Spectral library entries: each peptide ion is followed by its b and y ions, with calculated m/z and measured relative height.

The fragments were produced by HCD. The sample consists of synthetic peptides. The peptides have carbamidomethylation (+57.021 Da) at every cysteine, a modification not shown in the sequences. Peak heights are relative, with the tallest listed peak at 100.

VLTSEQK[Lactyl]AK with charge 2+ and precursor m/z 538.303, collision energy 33
<peaks>
<peak mz="147.113" i="7"/> [y1]
<peak mz="213.160" i="27"/> [b2]
<peak mz="218.150" i="4"/> [y2]
<peak mz="314.207" i="3"/> [b3]
<peak mz="338.187" i="2"/> [y5^2]
<peak mz="418.266" i="11"/> [y3]
<peak mz="432.227" i="2"/> [y7^2]
<peak mz="546.325" i="10"/> [y4]
<peak mz="675.367" i="13"/> [y5]
<peak mz="762.399" i="33"/> [y6]
<peak mz="863.447" i="100"/> [y7]
<peak mz="976.531" i="15"/> [y8]
</peaks>

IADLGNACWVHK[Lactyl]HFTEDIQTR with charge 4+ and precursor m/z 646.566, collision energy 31
<peaks>
<peak mz="175.119" i="100"/> [y1]
<peak mz="185.128" i="28"/> [b2]
<peak mz="300.155" i="32"/> [b3]
<peak mz="381.193" i="1"/> [y6^2]
<peak mz="470.261" i="4"/> [b5]
<peak mz="505.251" i="11"/> [y8^2]
<peak mz="528.271" i="4"/> [y12^3]
<peak mz="584.304" i="1"/> [b6]
<peak mz="590.297" i="3"/> [y13^3]
<peak mz="619.293" i="8"/> [b11^2]
<peak mz="632.336" i="2"/> [y5]
<peak mz="651.309" i="6"/> [b16^3]
<peak mz="667.320" i="3"/> [y15^3]
<peak mz="673.839" i="19"/> [y10^2]
<peak mz="705.334" i="1"/> [y16^3]
<peak mz="724.341" i="16"/> [y17^3]
<peak mz="761.379" i="14"/> [y6]
<peak mz="770.032" i="3"/> [b19^3]
<peak mz="791.902" i="6"/> [y12^2]
<peak mz="862.427" i="24"/> [y7]
<peak mz="884.942" i="13"/> [y13^2]
<peak mz="911.938" i="8"/> [b15^2]
<peak mz="1009.495" i="32"/> [y8]
<peak mz="1033.973" i="1"/> [b17^2]
<peak mz="1146.554" i="8"/> [y9]
<peak mz="1346.670" i="7"/> [y10]
<peak mz="1483.729" i="1"/> [y11]
</peaks>

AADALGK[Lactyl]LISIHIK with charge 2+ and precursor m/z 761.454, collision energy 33
<peaks>
<peak mz="143.081" i="12"/> [b2]
<peak mz="147.113" i="21"/> [y1]
<peak mz="258.108" i="67"/> [b3]
<peak mz="260.197" i="13"/> [y2]
<peak mz="329.146" i="60"/> [b4]
<peak mz="397.256" i="42"/> [y3]
<peak mz="442.230" i="14"/> [b5]
<peak mz="510.340" i="8"/> [y4]
<peak mz="597.372" i="38"/> [y5]
<peak mz="632.903" i="6"/> [y11^2]
<peak mz="699.367" i="14"/> [b7]
<peak mz="710.456" i="31"/> [y6]
<peak mz="823.540" i="47"/> [y7]
<peak mz="1023.656" i="20"/> [y8]
<peak mz="1080.678" i="100"/> [y9]
<peak mz="1193.762" i="24"/> [y10]
<peak mz="1262.710" i="5"/> [b12]
</peaks>

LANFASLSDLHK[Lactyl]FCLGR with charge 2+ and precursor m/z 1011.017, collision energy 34
<peaks>
<peak mz="175.119" i="100"/> [y1]
<peak mz="185.128" i="74"/> [b2]
<peak mz="232.140" i="40"/> [y2]
<peak mz="299.171" i="99"/> [b3]
<peak mz="345.224" i="21"/> [y3]
<peak mz="446.240" i="21"/> [b4]
<peak mz="517.277" i="11"/> [b5]
</peaks>

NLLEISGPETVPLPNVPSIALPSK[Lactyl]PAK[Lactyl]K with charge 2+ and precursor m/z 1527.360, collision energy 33
<peaks>
<peak mz="147.113" i="1"/> [y1]
<peak mz="228.134" i="21"/> [b2]
<peak mz="341.218" i="30"/> [b3]
<peak mz="347.229" i="13"/> [y2]
<peak mz="418.266" i="3"/> [y3]
<peak mz="470.261" i="37"/> [b4]
<peak mz="515.319" i="67"/> [y4]
<peak mz="583.345" i="8"/> [b5]
<peak mz="670.377" i="4"/> [b6]
<peak mz="715.435" i="11"/> [y5]
<peak mz="727.398" i="3"/> [b7]
<peak mz="802.467" i="5"/> [y6]
<peak mz="845.991" i="2"/> [y15^2]
<peak mz="899.520" i="100"/> [y7]
<peak mz="1012.604" i="16"/> [y8]
<peak mz="1054.542" i="3"/> [b10]
<peak mz="1083.641" i="13"/> [y9]
<peak mz="1153.610" i="3"/> [b11]
<peak mz="1196.725" i="3"/> [y10]
<peak mz="1283.757" i="2"/> [y11]
<peak mz="1380.810" i="43"/> [y12]
<peak mz="1479.878" i="4"/> [y13]
<peak mz="1690.974" i="16"/> [y15]
<peak mz="1901.111" i="14"/> [y17]
</peaks>